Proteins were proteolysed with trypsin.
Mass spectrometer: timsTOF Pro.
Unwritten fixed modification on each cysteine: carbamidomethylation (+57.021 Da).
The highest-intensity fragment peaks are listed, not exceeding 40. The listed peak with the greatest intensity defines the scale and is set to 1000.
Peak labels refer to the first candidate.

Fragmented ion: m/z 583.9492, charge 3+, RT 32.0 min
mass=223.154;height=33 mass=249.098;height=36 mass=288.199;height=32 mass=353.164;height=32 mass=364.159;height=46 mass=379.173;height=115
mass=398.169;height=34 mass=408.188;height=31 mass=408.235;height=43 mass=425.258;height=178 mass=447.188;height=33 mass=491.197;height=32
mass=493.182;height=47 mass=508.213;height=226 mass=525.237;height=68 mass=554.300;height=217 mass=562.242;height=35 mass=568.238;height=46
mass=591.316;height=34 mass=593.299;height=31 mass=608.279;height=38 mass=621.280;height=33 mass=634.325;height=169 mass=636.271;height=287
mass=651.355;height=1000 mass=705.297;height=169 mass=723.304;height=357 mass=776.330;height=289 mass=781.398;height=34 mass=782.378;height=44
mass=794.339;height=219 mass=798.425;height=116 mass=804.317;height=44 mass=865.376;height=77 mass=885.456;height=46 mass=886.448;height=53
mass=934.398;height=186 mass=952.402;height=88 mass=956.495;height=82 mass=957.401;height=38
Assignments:
y5: 651.36
b6: 723.30
b7-H2O: 776.33
b5: 636.27
b4: 508.21
b7: 794.34
y4: 554.30
b9-H2O: 934.40
y3: 425.26
b6-H2O: 705.30
y5-NH3: 634.33
y6: 798.43
b3: 379.17
b9: 952.40
y8: 956.50
b8: 865.38
int PEH: 364.16
y7: 885.46
y3-NH3: 408.24
a5: 608.28
y6-NH3: 781.40
y2: 288.20
Rank 1: [Acetyl]-AQHEQSAASFPEHIR
How sure: 0.99
Also possible: none
Chemical formula: C75H112N24O25 | Precursor error: +1.6 ppm | Share of listed intensity explained: 85% | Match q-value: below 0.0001 | Measured neutral mass: 1748.826 Da | Stretches of unproven order: A1-H3, I14-R15